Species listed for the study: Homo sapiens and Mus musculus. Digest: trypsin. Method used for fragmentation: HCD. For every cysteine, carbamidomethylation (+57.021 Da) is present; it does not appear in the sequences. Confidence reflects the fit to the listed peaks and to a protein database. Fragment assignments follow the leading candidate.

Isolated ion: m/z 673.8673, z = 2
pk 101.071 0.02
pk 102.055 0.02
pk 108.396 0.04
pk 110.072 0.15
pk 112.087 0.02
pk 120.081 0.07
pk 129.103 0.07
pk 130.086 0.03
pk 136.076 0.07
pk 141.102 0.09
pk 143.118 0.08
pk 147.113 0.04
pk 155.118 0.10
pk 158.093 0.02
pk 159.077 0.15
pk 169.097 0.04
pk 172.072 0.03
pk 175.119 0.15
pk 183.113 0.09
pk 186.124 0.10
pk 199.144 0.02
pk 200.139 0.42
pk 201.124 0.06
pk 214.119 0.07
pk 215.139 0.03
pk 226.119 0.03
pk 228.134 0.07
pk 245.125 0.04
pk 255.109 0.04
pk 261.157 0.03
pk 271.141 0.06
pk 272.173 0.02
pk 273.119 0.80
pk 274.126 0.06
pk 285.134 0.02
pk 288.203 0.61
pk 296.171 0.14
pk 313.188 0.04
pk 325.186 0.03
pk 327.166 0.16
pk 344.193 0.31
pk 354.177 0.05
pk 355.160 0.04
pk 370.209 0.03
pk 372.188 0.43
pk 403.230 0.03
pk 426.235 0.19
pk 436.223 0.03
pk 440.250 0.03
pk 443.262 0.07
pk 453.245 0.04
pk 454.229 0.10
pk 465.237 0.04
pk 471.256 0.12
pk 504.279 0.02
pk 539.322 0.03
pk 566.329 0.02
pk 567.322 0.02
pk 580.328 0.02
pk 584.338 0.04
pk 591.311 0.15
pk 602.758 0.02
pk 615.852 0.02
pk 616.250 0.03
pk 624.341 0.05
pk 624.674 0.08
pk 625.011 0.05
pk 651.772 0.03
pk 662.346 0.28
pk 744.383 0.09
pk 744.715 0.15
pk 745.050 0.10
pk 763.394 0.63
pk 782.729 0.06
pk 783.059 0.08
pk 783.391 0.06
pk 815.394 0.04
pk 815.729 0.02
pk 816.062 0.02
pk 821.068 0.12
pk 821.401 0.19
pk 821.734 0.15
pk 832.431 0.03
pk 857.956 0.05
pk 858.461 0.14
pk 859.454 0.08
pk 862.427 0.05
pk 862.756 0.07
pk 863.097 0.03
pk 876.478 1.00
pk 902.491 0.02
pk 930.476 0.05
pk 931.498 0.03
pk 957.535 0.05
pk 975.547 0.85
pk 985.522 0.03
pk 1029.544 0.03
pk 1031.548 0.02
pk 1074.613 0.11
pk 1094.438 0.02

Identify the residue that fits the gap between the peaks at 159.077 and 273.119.
The match is asparagine (N): gap 114.042, residue mass 114.043.

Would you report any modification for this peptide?
Modifications to report: none.

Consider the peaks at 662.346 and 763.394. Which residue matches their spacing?
The interval measures 101.048 and matches threonine (T), residue mass 101.048.

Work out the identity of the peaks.
112.087: imm R-NH3, 158.093: y1-NH3, 159.077: b2, 172.072: internal GN, 175.119: y1, 186.124: internal NV-CO, 199.144: internal VV, 214.119: internal NV, 215.139: internal LT, 245.125: a3, 255.109: b3-H2O, 271.141: internal GNV, 273.119: b3, 288.203: y2, 313.188: internal NVV, 344.193: a4, 354.177: b4-H2O, 355.160: b4-NH3, 370.209: internal GNVV, 372.188: b4, 403.230: y3, 443.262: a5, 453.245: b5-H2O, 454.229: b5-NH3, 471.256: b5, 504.279: y4, 566.329: b6-H2O, 584.338: b6, 591.311: y5, 662.346: y6, 763.394: y7, 858.461: y8-H2O, 859.454: y8-NH3, 876.478: y8, 957.535: y9-H2O, 975.547: y9, 1074.613: y10

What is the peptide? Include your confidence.
TGNVVLTASTDLR - 0.99